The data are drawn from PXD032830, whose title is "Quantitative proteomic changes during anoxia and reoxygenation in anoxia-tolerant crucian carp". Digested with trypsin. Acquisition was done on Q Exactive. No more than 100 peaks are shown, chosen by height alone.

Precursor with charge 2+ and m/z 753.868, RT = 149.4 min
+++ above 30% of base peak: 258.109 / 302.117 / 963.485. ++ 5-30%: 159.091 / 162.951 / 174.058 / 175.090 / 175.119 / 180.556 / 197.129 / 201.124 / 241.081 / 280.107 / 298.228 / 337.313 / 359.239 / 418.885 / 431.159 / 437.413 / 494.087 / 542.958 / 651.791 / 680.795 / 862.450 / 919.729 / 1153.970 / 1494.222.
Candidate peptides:
* [+42.0106]-MQEITMAATEIAR: near certain, 99%
Calculated mass: 1505.7218 Da | Matched intensity: 55% | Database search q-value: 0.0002
Fragment annotation: 175.12 [y1+ +R] | 359.24 [y3+ +IA] | 862.45 [y8+] | 963.49 [y9+ +T] | 174.06 [b1+ +[+42.0106]-M] | 302.12 [b2+ +Q] | 431.16 [b3+ +E] | 258.11 [int(QE)]